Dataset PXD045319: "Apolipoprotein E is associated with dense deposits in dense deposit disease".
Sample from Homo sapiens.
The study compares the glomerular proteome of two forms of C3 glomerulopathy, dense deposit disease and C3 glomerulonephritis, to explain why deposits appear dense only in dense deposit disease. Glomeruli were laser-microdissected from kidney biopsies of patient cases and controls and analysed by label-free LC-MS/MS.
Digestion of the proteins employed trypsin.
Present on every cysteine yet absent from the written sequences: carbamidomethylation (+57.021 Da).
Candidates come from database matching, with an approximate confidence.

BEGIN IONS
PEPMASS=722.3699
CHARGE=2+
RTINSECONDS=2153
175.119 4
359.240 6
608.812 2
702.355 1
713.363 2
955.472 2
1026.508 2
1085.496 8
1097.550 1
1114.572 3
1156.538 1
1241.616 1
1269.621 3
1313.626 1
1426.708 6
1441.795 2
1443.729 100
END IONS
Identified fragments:
1443.729 → prec
1085.496 → b10
359.240 → y3
175.119 → y1
1114.572 → y10
1269.621 → b12
713.363 → prec-H2O^2
1026.508 → y9-NH3
955.472 → y8-NH3
1156.538 → b11
1097.550 → y10-NH3
702.355 → y6
1241.616 → a12
1313.626 → y12-NH3
Top candidate: LSEAANRNNDALR
Probability correct: 90%
Chemical formula: C57H98N22O22
Share of listed intensity explained: 93%
Bonds covered: 5 of 12
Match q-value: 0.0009
Taxon: Homo sapiens
Precursor neutral mass: 1442.725 Da
Peptide ends: one end was not made by the enzyme